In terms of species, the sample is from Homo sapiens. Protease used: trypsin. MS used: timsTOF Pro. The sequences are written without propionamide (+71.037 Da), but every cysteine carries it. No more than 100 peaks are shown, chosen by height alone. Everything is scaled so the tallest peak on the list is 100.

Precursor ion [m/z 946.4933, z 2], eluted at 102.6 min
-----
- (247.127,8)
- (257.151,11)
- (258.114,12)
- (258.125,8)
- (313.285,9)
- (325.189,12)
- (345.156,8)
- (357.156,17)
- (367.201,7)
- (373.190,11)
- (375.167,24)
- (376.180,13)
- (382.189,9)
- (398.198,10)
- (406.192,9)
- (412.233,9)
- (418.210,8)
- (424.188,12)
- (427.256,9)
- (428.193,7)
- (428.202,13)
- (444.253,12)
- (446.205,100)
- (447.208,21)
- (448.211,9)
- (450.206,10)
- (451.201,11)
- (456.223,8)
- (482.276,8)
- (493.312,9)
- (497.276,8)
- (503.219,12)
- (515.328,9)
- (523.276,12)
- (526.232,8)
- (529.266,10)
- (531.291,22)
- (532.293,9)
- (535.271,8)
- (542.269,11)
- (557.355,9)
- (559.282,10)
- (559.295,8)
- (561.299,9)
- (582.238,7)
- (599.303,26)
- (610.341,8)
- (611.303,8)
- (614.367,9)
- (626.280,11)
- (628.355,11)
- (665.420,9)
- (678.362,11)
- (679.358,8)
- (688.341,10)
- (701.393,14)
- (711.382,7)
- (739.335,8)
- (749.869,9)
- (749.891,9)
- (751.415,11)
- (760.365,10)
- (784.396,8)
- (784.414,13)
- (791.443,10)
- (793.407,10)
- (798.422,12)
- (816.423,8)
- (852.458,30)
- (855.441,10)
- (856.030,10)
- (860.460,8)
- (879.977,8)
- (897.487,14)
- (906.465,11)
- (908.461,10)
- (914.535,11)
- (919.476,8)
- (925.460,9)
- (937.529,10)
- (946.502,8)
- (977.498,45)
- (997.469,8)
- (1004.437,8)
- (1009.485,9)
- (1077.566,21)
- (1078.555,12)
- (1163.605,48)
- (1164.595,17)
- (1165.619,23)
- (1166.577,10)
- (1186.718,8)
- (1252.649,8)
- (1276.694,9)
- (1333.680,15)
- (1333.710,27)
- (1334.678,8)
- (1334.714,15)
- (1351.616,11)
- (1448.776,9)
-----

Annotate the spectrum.
678.362 (y6) | 791.443 (y7) | 906.465 (y8) | 977.498 (y9) | 1163.605 (y11) | 1276.694 (y12) | 1333.710 (y13) | 852.458 (y16^2+) | 375.167 (b3) | 446.205 (b4) | 559.282 (b5) | 816.423 (b8) | 357.156 (b3-H2O) | 428.193 (b4-H2O) | 711.382 (b7-H2O) | 798.422 (b8-H2O) | 897.487 (b9-H2O) | 418.210 (a4) | 531.291 (a5) | 946.502 (precursor^2+) | 345.156 (int SWA) | 447.208 (b4 13C) | 448.211 (b4 13C2) | 532.293 (a5 13C) | 1334.714 (y13 13C)

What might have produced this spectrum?
  TSWAIGLSVADLAESIMK	99%

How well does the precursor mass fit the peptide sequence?
The calculated m/z is 946.4953, so the error is -2.1 ppm.

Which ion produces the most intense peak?
Peak m/z 446.205 -> b4: the first 4 residues (TSWA), charge 1+.

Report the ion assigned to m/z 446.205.
m/z 446.205 is labelled b4, which refers to the first 4 residues (TSWA), charge 1+.